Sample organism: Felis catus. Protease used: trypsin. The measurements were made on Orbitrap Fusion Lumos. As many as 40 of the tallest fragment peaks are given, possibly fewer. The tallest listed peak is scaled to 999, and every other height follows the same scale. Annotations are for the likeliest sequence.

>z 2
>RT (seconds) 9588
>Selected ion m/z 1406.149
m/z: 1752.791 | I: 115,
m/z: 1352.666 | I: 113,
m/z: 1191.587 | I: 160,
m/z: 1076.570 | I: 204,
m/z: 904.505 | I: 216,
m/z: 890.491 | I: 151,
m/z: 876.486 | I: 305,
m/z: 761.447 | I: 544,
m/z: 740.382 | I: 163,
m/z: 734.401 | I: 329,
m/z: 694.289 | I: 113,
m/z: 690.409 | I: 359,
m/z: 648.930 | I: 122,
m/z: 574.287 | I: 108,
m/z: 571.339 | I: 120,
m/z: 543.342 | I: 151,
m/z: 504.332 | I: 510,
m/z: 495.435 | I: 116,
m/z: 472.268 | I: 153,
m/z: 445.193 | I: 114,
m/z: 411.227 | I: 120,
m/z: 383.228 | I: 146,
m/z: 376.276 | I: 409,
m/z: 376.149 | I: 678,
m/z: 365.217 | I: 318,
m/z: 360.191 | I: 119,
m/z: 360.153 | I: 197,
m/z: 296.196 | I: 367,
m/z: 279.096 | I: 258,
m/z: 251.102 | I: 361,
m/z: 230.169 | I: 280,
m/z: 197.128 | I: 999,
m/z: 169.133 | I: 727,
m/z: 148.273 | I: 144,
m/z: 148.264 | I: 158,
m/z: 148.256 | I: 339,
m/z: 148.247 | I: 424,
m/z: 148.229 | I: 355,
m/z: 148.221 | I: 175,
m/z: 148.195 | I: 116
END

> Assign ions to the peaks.
230.169 → whole tag
251.102 → a2
279.096 → b2
296.196 → int PVV
360.153 → int DPF
360.191 → int YPV
376.149 → b3
376.276 → y1
383.228 → int PVVS
445.193 → int SIED
504.332 → y2
574.287 → b5
690.409 → y3
761.447 → y4
890.491 → y5
1076.570 → y6
1191.587 → y7

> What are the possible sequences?
DYPVVSIEDPFDQDDWEAWQK(tmt) 99%

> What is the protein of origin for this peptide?
phosphopyruvate hydratase (ENO1, A0ABI8AHC4), residues 286 to 306.

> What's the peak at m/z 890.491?
At m/z 890.491 the ion is y5, which denotes the last 5 residues (EAWQK), charge 1+.

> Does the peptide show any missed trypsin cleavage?
None were missed.

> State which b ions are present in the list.
b2, b3 and b5.